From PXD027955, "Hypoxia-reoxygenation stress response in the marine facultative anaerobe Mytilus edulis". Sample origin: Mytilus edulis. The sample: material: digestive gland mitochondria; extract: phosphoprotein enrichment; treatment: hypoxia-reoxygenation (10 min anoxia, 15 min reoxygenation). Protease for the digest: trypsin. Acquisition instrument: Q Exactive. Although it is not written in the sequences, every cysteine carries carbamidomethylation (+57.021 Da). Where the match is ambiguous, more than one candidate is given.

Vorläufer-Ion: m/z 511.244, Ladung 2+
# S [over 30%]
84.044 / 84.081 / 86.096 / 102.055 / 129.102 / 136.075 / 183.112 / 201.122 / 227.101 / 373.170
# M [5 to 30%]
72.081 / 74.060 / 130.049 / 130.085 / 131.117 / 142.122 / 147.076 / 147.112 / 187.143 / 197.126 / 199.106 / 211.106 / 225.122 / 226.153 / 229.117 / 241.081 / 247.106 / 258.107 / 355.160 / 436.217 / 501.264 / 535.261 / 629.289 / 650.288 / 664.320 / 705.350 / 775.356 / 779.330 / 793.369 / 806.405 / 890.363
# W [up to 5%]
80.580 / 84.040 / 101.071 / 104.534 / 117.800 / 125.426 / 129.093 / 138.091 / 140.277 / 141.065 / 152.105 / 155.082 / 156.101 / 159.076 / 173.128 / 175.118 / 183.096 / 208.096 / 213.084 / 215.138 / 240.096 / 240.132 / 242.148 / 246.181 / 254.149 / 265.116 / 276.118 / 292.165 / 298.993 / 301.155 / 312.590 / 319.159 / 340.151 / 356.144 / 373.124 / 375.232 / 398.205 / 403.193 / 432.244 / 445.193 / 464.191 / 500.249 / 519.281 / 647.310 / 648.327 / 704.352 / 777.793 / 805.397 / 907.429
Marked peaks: y1 +Q (147.076) | y2 +E (276.118) | y3 +P (373.170) | y4 +K (501.264) | y6 +EY (793.369) | b2 +EV (229.117) | y1-NH3 (130.049) | y2-H2O (258.107) | y3-H2O (355.160) | y3-NH3 (356.144) | y6-H2O (775.356) | b2-H2O (211.106) | b3-H2O (340.151) | a1 (102.055) | a2 (201.122) | immonium V (72.081) | immonium E-H2O (84.044) | immonium K-NH3 (84.081) | immonium Q (101.071) | immonium Y (136.075)
Assignment: EVEYKPEQ (confidence 0.99)
Monoisotopic mass: 1020.4764 Da
Backbone bonds with an ion: 5 of 7
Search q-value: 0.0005
Protein: Calcium uniporter protein (MEDL_48764, A0A8S3TRA9)
Protein positions: 220-227
Species: Mytilus edulis
Stretches of unproven order: E1-V2, E3-Y4
Likely interfering peptide: LTTGGASIGDK/2 at m/z 510.27, with y1 (147.112) | b2 (215.138) | y3 (319.159) | y4 (432.244) | y8 (704.352) | y9 (805.397)